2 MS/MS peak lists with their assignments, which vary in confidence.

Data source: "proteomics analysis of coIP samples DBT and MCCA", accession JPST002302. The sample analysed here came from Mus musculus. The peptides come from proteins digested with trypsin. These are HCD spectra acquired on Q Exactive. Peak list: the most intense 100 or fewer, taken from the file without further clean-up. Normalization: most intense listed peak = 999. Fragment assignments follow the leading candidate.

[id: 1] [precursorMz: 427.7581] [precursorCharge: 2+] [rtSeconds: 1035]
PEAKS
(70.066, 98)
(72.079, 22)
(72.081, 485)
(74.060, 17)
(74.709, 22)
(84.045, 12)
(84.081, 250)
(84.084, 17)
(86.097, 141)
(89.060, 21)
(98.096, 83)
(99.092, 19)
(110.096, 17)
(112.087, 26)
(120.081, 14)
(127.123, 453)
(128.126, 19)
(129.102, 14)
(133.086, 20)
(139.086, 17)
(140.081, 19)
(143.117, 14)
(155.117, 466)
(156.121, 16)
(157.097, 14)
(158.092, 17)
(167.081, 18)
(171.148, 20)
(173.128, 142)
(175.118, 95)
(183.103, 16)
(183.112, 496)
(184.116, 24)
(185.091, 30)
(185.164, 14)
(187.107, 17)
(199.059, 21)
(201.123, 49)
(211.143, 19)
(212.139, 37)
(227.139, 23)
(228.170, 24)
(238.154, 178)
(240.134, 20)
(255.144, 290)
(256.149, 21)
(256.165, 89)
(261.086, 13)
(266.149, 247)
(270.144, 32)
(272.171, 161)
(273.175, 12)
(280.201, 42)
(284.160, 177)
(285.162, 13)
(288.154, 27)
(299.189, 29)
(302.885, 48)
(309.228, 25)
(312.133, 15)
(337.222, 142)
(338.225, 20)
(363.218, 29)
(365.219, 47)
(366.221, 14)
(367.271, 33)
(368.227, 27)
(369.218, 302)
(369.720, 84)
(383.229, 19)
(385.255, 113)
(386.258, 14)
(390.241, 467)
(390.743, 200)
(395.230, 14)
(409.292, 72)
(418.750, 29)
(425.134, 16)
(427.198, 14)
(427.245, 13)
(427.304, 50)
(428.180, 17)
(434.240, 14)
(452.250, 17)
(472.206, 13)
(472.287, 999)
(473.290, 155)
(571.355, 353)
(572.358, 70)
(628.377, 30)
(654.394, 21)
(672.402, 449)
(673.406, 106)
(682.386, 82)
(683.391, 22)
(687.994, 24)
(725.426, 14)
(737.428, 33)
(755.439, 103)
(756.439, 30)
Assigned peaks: 70.066 is Imm-P | 72.081 is Imm-V | 86.097 is Imm-L/I | 112.087 is Imm-R-NH3 | 157.097 is internal-SP-CO | 158.092 is y_1-NH3 | 167.081 is internal-SP-H2O | 173.128 is internal-LS-CO | 175.118 is y_1 | 183.112 is internal-LS-H2O | 184.116 is internal-LS-H2O iso1 | 185.091 is internal-SP | 187.107 is b_2 | 201.123 is internal-LS | 255.144 is y_2-NH3 | 256.149 is y_2-NH3 iso1 | 256.165 is a_3 | 266.149 is b_3-H2O | 272.171 is y_2 | 273.175 is y_2 iso1 | 284.160 is b_3 | 285.162 is b_3 iso1 | 365.219 is b_4-H2O | 366.221 is b_4-H2O iso1 | 369.218 is y_7-H2O++ | 369.720 is y_7-H2O++ iso1 | 383.229 is b_4 | 418.750 is p-H2O++ | 472.287 is y_4 | 473.290 is y_4 iso1 | 571.355 is y_5 | 572.358 is y_5 iso1 | 737.428 is y_7-H2O | 755.439 is y_7 | 756.439 is y_7 iso1
Candidates:
  VSPVLSPR	30%

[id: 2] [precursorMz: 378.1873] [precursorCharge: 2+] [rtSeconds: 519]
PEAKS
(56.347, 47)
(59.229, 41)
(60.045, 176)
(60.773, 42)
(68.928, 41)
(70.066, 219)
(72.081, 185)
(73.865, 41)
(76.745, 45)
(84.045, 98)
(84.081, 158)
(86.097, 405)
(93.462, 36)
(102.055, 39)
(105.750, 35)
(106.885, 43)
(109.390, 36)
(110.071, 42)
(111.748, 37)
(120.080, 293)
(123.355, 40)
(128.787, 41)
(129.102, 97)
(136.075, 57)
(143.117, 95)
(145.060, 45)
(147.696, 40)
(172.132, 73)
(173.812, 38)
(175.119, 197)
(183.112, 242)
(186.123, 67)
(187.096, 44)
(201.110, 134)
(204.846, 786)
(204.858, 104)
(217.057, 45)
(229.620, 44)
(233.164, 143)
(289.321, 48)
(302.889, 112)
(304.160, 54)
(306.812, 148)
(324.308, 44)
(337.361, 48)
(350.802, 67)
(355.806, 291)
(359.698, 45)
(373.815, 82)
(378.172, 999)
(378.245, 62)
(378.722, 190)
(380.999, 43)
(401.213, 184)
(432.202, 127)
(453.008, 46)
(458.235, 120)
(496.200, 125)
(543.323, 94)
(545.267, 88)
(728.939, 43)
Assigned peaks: 60.045 is Imm-S | 70.066 is Imm-P | 72.081 is Imm-V | 84.045 is a_1 | 102.055 is Imm-E | 175.119 is y_1 | 183.112 is a_2 | 229.620 is y_4++ | 304.160 is y_2 | 401.213 is y_3 | 458.235 is y_4 | 545.267 is y_5
Candidates:
  (pyro)-QVSGPER	85%